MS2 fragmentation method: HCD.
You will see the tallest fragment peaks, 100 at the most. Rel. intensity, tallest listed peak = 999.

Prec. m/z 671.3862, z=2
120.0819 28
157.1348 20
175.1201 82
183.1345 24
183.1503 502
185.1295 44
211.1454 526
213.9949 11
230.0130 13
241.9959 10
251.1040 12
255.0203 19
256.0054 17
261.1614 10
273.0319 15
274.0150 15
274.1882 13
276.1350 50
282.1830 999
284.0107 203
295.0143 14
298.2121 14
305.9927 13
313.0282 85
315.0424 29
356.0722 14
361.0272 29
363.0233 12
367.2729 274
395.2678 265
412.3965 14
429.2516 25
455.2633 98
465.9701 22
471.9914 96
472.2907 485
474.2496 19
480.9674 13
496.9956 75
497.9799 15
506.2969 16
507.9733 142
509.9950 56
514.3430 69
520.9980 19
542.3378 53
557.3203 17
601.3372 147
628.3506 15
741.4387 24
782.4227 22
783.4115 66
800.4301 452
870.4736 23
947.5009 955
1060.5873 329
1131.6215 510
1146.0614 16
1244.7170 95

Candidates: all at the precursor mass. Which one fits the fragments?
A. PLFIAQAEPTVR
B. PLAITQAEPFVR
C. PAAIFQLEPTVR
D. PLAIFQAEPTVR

D

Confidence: 99%
Marked peaks: 120.0819: immonium F; 157.1348: int(LA-CO); 175.1201: y1; 183.1503: a2; 185.1295: int(LA); 211.1454: b2; 261.1614: int(IF); 274.1882: y2; 276.1350: int(FQ); 282.1830: b3; 298.2121: int(LAI); 367.2729: a4; 395.2678: b4; 455.2633: y4-NH3; 472.2907: y4; 474.2496: y8²⁺; 514.3430: a5; 542.3378: b5; 601.3372: y5; 741.4387: b7; 782.4227: y7-H2O; 783.4115: y7-NH3; 800.4301: y7; 870.4736: b8; 947.5009: y8; 1060.5873: y9; 1131.6215: y10; 1244.7170: y11